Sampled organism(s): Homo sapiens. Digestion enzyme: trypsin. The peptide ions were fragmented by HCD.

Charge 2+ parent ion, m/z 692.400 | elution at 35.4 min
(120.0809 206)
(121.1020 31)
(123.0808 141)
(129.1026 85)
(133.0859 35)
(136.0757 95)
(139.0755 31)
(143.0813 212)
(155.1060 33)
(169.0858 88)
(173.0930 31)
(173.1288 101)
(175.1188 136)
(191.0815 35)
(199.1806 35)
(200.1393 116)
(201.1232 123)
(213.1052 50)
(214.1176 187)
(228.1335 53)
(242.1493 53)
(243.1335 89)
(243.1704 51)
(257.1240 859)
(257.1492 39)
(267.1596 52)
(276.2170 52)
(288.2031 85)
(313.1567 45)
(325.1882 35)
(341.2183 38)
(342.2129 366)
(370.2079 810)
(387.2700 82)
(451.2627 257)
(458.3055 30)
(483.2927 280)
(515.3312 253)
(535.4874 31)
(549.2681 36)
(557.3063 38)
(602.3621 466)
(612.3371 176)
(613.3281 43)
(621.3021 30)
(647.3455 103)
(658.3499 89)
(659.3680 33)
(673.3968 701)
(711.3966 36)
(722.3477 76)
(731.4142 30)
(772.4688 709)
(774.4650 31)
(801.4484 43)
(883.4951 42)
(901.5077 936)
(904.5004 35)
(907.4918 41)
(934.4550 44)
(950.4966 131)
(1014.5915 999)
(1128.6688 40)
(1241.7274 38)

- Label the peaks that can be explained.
  m/z 175.1188: y1 +R
m/z 288.2031: y2 +L
m/z 387.2700: y3 +V
m/z 458.3055: y4 +A
m/z 515.3312: y5 +G
m/z 602.3621: y6 +S
m/z 673.3968: y7 +A
m/z 772.4688: y8 +V
m/z 901.5077: y9 +E
m/z 451.2627: y9(2+)
m/z 1014.5915: y10 +L
m/z 1241.7274: y12 +NI
m/z 143.0813: b1 +(carb)-V
m/z 257.1240: b2 +N
m/z 370.2079: b3 +I
m/z 483.2927: b4 +L
m/z 612.3371: b5 +E
m/z 711.3966: b6 +V
m/z 883.4951: y9-18
m/z 342.2129: a3
m/z 200.1393: internal NI-28
m/z 228.1335: internal NI
m/z 243.1335: internal LE
m/z 341.2183: internal NIL

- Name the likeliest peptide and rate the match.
    (carb)-VNILEVASGAVLR 99%

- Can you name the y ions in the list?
  y1, y2, y3, y4, y5, y6, y7, y8, y9, y10 and y12.

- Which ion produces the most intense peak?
  The signal at m/z 1014.5915 corresponds to y10, namely the last 10 residues (LEVASGAVLR), charge 1+.